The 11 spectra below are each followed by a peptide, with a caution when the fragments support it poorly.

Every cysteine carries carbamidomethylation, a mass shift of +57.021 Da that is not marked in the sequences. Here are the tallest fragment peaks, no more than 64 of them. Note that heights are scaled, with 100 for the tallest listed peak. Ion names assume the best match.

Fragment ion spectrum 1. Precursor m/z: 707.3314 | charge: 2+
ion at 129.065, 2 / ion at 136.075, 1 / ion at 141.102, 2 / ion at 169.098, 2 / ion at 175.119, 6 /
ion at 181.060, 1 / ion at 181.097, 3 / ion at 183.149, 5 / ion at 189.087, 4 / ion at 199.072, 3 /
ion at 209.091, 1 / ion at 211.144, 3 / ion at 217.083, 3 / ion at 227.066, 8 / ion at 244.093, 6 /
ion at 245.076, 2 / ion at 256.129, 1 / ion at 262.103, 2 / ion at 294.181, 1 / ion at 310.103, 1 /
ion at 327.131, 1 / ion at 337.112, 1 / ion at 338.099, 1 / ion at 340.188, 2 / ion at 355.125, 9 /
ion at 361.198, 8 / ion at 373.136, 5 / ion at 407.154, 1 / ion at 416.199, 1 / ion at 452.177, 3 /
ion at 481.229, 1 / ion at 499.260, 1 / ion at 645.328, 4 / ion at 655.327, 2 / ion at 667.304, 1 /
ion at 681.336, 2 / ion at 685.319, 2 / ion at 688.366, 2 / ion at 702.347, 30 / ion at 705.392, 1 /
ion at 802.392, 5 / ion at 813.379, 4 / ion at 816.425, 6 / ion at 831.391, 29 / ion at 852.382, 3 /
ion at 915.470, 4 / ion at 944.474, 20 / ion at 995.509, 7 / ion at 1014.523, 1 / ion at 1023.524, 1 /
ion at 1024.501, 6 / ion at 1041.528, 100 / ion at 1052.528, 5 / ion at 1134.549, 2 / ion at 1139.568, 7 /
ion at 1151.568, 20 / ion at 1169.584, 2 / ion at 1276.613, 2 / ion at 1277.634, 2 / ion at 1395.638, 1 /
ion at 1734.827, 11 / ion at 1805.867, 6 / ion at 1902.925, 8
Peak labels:
m/z 175.12: y1
m/z 361.20: y2
m/z 645.33: y4
m/z 702.35: y5
m/z 831.39: y6
m/z 416.20: y6²⁺
m/z 944.47: y7
m/z 1041.53: y8
m/z 1169.58: y9
m/z 245.08: b2
m/z 373.14: b3
m/z 481.23: y3-NH3
m/z 685.32: y5-NH3
m/z 813.38: y6-H2O
m/z 1023.52: y8-H2O
m/z 1024.50: y8-NH3
m/z 1151.57: y9-H2O
m/z 227.07: b2-H2O
m/z 355.13: b3-H2O
m/z 452.18: b4-H2O
m/z 217.08: a2
m/z 183.15: int(PL-CO)
m/z 211.14: int(PL)
m/z 244.09: int(DQ)
m/z 340.19: int(PLE)
m/z 681.34: int(PLEGFH)
Interpretation: EDQPLEGFHWR
Conf.: very strong
Other possibilities: none in contention
Calculated monoisotopic mass: 1412.6473 Da
Bond coverage: 8 of 10

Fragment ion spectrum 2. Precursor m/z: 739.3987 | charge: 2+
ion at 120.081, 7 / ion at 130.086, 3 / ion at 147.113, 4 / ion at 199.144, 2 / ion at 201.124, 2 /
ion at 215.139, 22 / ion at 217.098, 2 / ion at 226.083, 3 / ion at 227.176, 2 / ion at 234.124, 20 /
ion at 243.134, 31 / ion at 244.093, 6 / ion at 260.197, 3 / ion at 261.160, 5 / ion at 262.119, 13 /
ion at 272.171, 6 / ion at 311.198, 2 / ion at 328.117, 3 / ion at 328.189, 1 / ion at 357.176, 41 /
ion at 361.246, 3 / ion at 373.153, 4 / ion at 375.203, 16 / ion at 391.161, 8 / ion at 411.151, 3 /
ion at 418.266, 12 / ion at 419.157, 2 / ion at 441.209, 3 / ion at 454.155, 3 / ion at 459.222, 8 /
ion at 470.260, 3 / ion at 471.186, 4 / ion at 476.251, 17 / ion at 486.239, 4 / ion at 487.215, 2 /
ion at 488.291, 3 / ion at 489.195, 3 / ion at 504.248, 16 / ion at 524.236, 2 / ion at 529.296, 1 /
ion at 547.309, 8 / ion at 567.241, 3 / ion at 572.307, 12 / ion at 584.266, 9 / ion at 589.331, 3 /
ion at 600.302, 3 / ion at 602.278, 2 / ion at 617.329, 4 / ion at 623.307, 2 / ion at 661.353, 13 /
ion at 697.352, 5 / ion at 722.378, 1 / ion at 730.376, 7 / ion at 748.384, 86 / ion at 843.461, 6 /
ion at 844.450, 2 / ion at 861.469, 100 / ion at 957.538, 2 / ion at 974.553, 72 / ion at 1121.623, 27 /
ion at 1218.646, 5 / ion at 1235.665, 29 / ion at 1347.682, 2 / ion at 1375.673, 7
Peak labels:
m/z 147.11: y1
m/z 260.20: y2
m/z 361.25: y3
m/z 418.27: y4
m/z 547.31: y5
m/z 661.35: y6
m/z 748.38: y7
m/z 861.47: y8
m/z 974.55: y9
m/z 1121.62: y10
m/z 1235.67: y11
m/z 243.13: b2
m/z 357.18: b3
m/z 504.25: b4
m/z 617.33: b5
m/z 130.09: y1-NH3
m/z 529.30: y5-H2O
m/z 730.38: y7-H2O
m/z 843.46: y8-H2O
m/z 844.45: y8-NH3
m/z 1218.65: y11-NH3
m/z 1347.68: y12-NH3
m/z 486.24: b4-H2O
m/z 487.22: b4-NH3
m/z 600.30: b5-NH3
m/z 215.14: a2
m/z 476.25: a4
m/z 589.33: a5
m/z 201.12: int(IS)
m/z 226.08: int(EN-H2O)
m/z 227.18: int(LI)
m/z 234.12: int(NF-CO)
m/z 244.09: int(EN)
m/z 261.16: int(FL)
m/z 262.12: int(NF)
m/z 373.15: int(ENF-H2O)
m/z 375.20: int(NFL)
m/z 391.16: int(ENF)
m/z 488.29: int(NFLI)
m/z 120.08: imm(F)
Interpretation: LENFLISNEGTIK
Conf.: very strong
Other possibilities: none in contention
Calculated monoisotopic mass: 1476.7824 Da
Bond coverage: 11 of 12

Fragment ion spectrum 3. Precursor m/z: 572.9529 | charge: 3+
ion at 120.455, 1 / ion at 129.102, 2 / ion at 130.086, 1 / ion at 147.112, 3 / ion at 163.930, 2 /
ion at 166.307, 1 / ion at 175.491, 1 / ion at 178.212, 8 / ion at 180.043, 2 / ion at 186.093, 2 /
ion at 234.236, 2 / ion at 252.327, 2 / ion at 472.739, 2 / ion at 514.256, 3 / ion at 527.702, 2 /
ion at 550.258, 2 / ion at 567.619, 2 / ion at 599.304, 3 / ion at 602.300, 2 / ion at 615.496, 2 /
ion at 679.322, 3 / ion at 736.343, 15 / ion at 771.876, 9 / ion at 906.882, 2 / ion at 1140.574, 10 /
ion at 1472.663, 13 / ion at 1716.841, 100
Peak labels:
m/z 147.11: y1
m/z 602.30: y11²⁺
m/z 514.26: b4
m/z 1140.57: b10
m/z 599.30: b11²⁺
m/z 679.32: b12²⁺
m/z 736.34: b13²⁺
m/z 129.10: y1-H2O
m/z 130.09: y1-NH3
m/z 1716.84: prec
Interpretation: LREDGRLANDGCNVK
Conf.: strong
Other possibilities: none in contention
Calculated monoisotopic mass: 1715.8373 Da
Bond coverage: 6 of 14

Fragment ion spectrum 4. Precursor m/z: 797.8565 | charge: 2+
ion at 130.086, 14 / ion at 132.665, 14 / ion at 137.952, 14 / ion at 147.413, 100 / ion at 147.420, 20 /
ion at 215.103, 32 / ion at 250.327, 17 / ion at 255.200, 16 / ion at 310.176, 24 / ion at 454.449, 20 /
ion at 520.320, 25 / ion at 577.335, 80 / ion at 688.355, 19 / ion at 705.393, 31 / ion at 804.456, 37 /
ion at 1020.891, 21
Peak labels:
m/z 310.18: y2
m/z 577.34: y5
m/z 705.39: y6
m/z 804.46: y7
m/z 215.10: b2
m/z 130.09: y1-NH3
Interpretation: VDGDDCEVQGPLYK
Conf.: strong
Other possibilities: none in contention
Calculated monoisotopic mass: 1593.6981 Da
Bond coverage: 5 of 13

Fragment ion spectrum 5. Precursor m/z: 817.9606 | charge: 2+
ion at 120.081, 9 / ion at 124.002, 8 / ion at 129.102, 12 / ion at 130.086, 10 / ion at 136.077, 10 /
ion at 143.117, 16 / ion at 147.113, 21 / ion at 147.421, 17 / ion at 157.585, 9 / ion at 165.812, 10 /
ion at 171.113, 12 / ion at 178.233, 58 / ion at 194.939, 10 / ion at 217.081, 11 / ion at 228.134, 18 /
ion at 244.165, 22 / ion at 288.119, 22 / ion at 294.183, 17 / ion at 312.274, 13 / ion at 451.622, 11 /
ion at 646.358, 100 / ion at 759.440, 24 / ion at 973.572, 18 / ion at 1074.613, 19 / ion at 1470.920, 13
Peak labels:
m/z 147.11: y1
m/z 294.18: y2
m/z 646.36: y6
m/z 759.44: y7
m/z 973.57: y9
m/z 1074.61: y10
m/z 171.11: b2
m/z 129.10: y1-H2O
m/z 130.09: y1-NH3
m/z 143.12: a2
m/z 228.13: int(IN)
m/z 120.08: imm(F)
m/z 136.08: imm(Y)
Interpretation: AVINYTTIIPASPFK
Conf.: very strong
Other possibilities: none in contention
Calculated monoisotopic mass: 1633.9079 Da
Bond coverage: 7 of 14

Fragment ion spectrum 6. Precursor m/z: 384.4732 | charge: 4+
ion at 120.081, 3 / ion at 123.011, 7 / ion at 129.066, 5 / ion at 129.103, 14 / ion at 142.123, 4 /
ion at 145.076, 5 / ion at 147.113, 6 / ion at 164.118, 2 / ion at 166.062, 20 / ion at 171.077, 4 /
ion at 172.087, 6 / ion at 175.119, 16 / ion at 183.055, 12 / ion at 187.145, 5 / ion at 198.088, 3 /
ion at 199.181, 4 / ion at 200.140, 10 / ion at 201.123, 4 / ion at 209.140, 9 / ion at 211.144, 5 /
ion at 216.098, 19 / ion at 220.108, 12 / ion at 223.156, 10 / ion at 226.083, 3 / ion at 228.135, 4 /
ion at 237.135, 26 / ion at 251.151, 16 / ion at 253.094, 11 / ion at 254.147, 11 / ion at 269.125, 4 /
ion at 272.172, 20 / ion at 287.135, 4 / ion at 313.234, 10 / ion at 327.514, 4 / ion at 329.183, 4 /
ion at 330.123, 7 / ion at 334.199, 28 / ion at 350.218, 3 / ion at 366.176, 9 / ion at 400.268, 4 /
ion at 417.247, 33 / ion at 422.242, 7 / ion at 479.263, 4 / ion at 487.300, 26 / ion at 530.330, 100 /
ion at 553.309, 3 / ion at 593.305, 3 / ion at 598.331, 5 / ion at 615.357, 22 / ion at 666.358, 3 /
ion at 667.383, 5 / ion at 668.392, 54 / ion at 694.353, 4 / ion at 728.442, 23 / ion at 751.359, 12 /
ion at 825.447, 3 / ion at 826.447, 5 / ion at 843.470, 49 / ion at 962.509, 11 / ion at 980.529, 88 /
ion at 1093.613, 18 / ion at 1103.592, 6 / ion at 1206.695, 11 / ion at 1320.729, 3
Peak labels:
m/z 175.12: y1
m/z 272.17: y2
m/z 400.27: y3
m/z 487.30: y4
m/z 615.36: y5
m/z 728.44: y6
m/z 843.47: y7
m/z 422.24: y7²⁺
m/z 980.53: y8
m/z 327.51: y8³⁺
m/z 1093.61: y9
m/z 1206.70: y10
m/z 1320.73: y11
m/z 329.18: b3
m/z 598.33: y5-NH3
m/z 826.45: y7-NH3
m/z 962.51: y8-H2O
m/z 187.15: a2
m/z 366.18: int(LHD)
m/z 479.26: int(LLHD)
Interpretation: LTNLLHDIQSKPR
Conf.: very strong
Other possibilities: none in contention
Calculated monoisotopic mass: 1533.8627 Da
Bond coverage: 11 of 12

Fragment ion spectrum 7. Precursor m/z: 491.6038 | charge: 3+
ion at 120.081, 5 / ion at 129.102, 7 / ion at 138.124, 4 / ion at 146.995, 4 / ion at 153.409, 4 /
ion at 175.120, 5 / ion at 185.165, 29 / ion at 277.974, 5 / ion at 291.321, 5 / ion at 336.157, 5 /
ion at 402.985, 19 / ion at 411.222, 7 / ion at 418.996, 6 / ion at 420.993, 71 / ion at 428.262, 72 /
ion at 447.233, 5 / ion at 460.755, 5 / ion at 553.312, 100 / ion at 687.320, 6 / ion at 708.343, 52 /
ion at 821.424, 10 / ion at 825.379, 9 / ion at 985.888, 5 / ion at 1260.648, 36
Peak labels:
m/z 175.12: y1
m/z 553.31: y5
m/z 1260.65: y11
m/z 460.76: b8²⁺
m/z 185.17: a2
Interpretation: VLAEHRVDPPSPR
Conf.: strong
Other possibilities: none in contention
Calculated monoisotopic mass: 1471.7896 Da
Bond coverage: 3 of 12

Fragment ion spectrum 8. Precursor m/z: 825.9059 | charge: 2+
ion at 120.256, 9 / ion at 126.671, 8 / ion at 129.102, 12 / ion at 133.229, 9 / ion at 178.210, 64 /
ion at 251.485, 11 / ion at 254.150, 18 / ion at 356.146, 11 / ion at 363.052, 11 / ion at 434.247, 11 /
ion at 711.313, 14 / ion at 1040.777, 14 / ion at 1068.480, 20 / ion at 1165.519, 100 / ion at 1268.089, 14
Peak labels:
m/z 711.31: y5
m/z 1068.48: y8
m/z 1165.52: y9
m/z 129.10: y1-H2O
m/z 254.15: b3-H2O
m/z 356.15: int(PEE)
Interpretation: ASLLTPEEVFCEQK
Conf.: weak
Other possibilities: none in contention

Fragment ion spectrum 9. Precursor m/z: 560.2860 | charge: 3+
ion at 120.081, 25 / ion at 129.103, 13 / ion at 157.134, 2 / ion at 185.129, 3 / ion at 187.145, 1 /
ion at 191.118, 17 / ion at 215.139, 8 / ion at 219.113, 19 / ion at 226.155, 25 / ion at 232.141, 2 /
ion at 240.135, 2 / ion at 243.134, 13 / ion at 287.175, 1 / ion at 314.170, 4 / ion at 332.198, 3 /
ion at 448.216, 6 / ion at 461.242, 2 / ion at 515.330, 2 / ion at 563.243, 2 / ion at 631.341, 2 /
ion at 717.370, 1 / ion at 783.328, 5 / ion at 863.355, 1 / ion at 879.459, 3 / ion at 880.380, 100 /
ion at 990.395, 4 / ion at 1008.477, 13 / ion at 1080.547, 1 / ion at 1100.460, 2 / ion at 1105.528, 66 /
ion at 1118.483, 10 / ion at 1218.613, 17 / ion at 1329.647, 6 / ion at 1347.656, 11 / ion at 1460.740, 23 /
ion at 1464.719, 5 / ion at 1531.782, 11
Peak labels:
m/z 232.14: y2
m/z 448.22: y4
m/z 563.24: y5
m/z 783.33: y7
m/z 880.38: y8
m/z 1008.48: y9
m/z 1105.53: y10
m/z 1218.61: y11
m/z 1347.66: y12
m/z 1460.74: y13
m/z 1531.78: y14
m/z 219.11: b2
m/z 332.20: b3
m/z 461.24: b4
m/z 863.36: y8-NH3
m/z 1329.65: y12-H2O
m/z 191.12: a2
m/z 157.13: int(AL-CO)
m/z 185.13: int(AL)
m/z 215.14: int(LE-CO)
m/z 226.16: int(PK)
m/z 243.13: int(LE)
m/z 314.17: int(ALE)
m/z 120.08: imm(F)
Interpretation: FALEIPKPGYDSEGR
Conf.: very strong
Other possibilities: none in contention
Calculated monoisotopic mass: 1677.8362 Da
Bond coverage: 11 of 14

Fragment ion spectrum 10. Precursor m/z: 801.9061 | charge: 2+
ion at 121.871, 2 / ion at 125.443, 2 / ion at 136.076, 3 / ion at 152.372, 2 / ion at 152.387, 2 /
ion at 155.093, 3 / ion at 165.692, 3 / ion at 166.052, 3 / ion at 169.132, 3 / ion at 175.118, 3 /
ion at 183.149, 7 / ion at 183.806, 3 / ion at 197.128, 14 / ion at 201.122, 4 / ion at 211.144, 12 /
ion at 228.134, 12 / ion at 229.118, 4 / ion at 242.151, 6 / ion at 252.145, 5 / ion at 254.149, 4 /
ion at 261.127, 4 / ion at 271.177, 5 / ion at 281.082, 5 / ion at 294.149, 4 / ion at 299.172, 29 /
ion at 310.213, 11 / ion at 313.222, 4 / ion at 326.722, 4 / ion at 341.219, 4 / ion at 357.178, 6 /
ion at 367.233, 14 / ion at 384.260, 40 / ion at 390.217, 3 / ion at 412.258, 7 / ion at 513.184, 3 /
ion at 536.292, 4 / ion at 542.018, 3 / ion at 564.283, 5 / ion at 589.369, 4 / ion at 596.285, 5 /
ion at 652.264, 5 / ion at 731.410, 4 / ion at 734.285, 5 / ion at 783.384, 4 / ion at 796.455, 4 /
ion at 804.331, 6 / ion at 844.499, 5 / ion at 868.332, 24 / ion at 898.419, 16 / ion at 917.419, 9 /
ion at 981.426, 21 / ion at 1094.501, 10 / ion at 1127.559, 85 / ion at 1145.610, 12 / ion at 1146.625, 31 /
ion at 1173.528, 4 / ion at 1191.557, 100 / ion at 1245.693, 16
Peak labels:
m/z 294.15: y2
m/z 652.26: y5
m/z 868.33: y7
m/z 981.43: y8
m/z 1094.50: y9
m/z 1191.56: y10
m/z 596.29: y10²⁺
m/z 242.15: b3
m/z 299.17: b4
m/z 412.26: b5
m/z 917.42: y8-CH4SO
m/z 1127.56: y10-CH4SO
m/z 564.28: y10-CH4SO²⁺
m/z 271.18: a4
m/z 384.26: a5
m/z 228.13: int(GLG)
m/z 341.22: int(GLGL)
Interpretation: AGLGLPLLSEDQDM[Oxidation]K
Conf.: very strong
Other possibilities: none in contention
Calculated monoisotopic mass: 1601.7971 Da
Bond coverage: 8 of 14

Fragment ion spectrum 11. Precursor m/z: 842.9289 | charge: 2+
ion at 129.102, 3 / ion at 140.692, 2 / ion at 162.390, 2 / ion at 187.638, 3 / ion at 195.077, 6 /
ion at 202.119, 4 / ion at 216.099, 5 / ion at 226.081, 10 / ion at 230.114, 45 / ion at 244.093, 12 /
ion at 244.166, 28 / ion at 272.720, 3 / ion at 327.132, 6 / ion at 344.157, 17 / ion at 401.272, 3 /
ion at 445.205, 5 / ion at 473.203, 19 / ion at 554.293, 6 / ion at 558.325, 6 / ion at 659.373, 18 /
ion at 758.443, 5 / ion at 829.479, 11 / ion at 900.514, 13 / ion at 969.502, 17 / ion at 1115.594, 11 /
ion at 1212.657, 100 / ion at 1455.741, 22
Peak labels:
m/z 244.17: y2
m/z 558.33: y5
m/z 659.37: y6
m/z 758.44: y7
m/z 829.48: y8
m/z 900.51: y9
m/z 1212.66: y12
m/z 1455.74: y14
m/z 230.11: b2
m/z 344.16: b3
m/z 473.20: b4
m/z 129.10: y1-H2O
m/z 327.13: b3-NH3
m/z 202.12: a2
m/z 445.21: a4
m/z 216.10: int(SQ)
m/z 226.08: int(NE-H2O)
m/z 244.09: int(NE)
m/z 554.29: int(PSQAAV)
Interpretation: TQNEPSQAAVTTNVPK
Conf.: very strong
Other possibilities: none in contention
Calculated monoisotopic mass: 1683.8428 Da
Bond coverage: 9 of 15

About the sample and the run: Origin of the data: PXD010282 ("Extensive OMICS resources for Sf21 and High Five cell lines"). The study covers Spodoptera frugiperda and Trichoplusia ni. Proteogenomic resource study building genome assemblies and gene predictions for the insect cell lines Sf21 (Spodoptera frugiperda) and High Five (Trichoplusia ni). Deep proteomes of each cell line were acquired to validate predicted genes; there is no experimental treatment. The protease here was trypsin. The software merged each recognised isotope cluster into one peak at charge 1.